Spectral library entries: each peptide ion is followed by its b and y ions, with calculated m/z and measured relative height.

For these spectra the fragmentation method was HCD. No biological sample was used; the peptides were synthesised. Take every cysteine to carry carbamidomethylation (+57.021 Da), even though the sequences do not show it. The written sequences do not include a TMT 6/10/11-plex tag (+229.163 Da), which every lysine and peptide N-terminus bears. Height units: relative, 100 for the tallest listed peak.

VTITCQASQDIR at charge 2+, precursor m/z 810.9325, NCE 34
175.119; I=17 y1
288.203; I=100 y2
329.239; I=27 b1
403.230; I=3 y3
430.286; I=19 b2
531.289; I=1 y4
543.370; I=13 b3
618.321; I=4 y5
644.418; I=10 b4
689.358; I=3 y6
804.449; I=5 b5
817.416; I=3 y7
932.507; I=9 b6
977.447; I=7 y8
1003.544; I=7 b7
1078.495; I=12 y9
1090.576; I=4 b8
1191.579; I=7 y10
1218.635; I=2 b9
1292.626; I=22 y11
1333.662; I=33 b10

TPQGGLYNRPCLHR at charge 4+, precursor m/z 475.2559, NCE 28
175.119; I=8 y1
331.218; I=32 b1
372.522; I=9 y8+++
410.217; I=4 y9+++
419.727; I=2 y6++
429.224; I=3 y10+++
476.748; I=32 y7++
523.269; I=1 y13+++
556.329; I=7 b3
558.280; I=100 y8++
613.351; I=4 b4
614.822; I=20 y9++
643.333; I=25 y10++
670.372; I=17 b5
671.844; I=83 y11++
682.345; I=3 y5
735.873; I=2 y12++
783.456; I=3 b6

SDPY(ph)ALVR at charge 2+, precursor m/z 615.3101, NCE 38
175.119; I=47 y1
274.187; I=10 y2
317.202; I=9 b1
387.271; I=3 y3
399.699; I=1 y6++
432.229; I=100 b2
458.309; I=2 y4
529.282; I=4 b3
772.312; I=7 b4
798.391; I=70 y6
843.349; I=15 b5
913.418; I=2 y7
956.433; I=11 b6
1055.501; I=5 b7

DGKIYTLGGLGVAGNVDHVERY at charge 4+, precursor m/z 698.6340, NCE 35
182.081; I=2 y1
338.182; I=8 y2
345.197; I=8 b1
352.180; I=8 y5++
409.693; I=5 y6++
436.784; I=7 b4++
459.227; I=4 y7++
467.225; I=7 y3
516.249; I=4 y8++
518.316; I=9 b5++
544.760; I=5 y9++
566.293; I=10 y4
568.839; I=18 b6++
580.278; I=8 y10++
625.381; I=13 b7++
653.892; I=13 b8++
682.403; I=75 b9++
703.352; I=24 y5
738.945; I=22 b10++
767.456; I=100 b11++
816.990; I=16 b12++
818.379; I=16 y6
852.508; I=7 b13++
881.019; I=5 b14++
917.448; I=6 y7
938.041; I=5 b15++
1031.490; I=4 y8
1088.512; I=15 y9
1159.549; I=14 y10

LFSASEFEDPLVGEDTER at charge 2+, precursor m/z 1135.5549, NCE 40
175.119; I=19 y1
304.162; I=3 y2
343.254; I=29 b1
405.209; I=29 y3
490.323; I=16 b2
520.236; I=8 y4
577.355; I=16 b3
648.392; I=10 b4
649.279; I=2 y5
706.300; I=7 y6
735.424; I=8 b5
805.369; I=4 y7
864.466; I=16 b6
918.453; I=2 y8
1011.535; I=5 b7
1015.505; I=100 y9
1130.532; I=3 y10
1140.578; I=5 b8
1255.604; I=20 b9
1352.657; I=1 b10
1406.643; I=3 y12
1465.741; I=1 b11
1622.718; I=2 y14
1693.755; I=1 y15
1780.787; I=1 y16
1927.856; I=1 y17

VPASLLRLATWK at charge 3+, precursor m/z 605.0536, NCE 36
329.239; I=40 b1
376.276; I=10 y1
483.819; I=7 b7++
562.355; I=7 y2
584.361; I=7 b4
663.403; I=10 y3
697.445; I=10 b5
734.440; I=13 y4
742.961; I=100 y11++
847.524; I=10 y5

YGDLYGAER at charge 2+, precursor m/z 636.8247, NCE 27
175.119; I=64 y1
304.162; I=2 y2
375.199; I=1 y3
393.234; I=17 b1
432.220; I=5 y4
565.282; I=100 b3
595.283; I=5 y5
678.366; I=18 b4
708.367; I=80 y6
823.394; I=3 y7
841.429; I=14 b5
880.416; I=13 y8
898.451; I=13 b6
969.488; I=14 b7
1098.531; I=25 b8

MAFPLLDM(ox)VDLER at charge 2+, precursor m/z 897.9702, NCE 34
175.119; I=36 y1
304.162; I=2 y2
361.211; I=51 b1
417.246; I=63 y3
432.248; I=81 b2
532.273; I=4 y4
579.316; I=100 b3
631.341; I=5 y5
676.369; I=2 b4
778.376; I=11 y6
789.453; I=25 b5
902.537; I=17 b6
1006.487; I=1 y8
1017.564; I=43 b7
1119.571; I=2 y9
1216.624; I=18 y10
1363.693; I=3 y11
1378.695; I=4 b10
1434.730; I=6 y12
1620.821; I=2 b12